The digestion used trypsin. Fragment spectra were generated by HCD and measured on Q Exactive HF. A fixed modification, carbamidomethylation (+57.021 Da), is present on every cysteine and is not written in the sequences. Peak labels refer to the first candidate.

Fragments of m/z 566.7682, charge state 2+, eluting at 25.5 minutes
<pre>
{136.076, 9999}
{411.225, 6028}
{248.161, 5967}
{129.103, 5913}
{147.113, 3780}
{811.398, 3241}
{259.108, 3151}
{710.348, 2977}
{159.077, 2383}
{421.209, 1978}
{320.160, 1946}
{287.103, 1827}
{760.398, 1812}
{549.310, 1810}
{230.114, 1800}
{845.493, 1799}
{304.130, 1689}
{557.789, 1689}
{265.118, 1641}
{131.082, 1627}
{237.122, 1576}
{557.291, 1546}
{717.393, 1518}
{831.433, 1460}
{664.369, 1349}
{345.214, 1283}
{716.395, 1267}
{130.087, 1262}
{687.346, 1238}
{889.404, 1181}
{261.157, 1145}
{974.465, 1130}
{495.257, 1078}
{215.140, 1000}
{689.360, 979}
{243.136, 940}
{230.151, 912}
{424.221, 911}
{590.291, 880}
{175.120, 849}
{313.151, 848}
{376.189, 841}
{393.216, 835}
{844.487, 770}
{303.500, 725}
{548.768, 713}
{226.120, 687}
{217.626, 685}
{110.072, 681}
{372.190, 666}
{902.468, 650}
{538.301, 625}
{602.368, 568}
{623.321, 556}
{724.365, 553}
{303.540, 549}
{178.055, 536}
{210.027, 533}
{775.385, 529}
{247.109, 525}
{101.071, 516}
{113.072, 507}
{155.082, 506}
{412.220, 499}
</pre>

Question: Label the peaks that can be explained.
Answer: 147.11 y1, 261.16 y2, 424.22 y3, 495.26 y4, 623.32 y5, 710.35 y6, 811.40 y7, 974.47 y8, 159.08 b2, 129.10 y1-H2O, 130.09 y1-NH3, 304.13 b3-H2O, 131.08 a2, 101.07 immonium Q, 136.08 immonium Y

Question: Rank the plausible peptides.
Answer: {"GTYTSQAYNK": 0.99}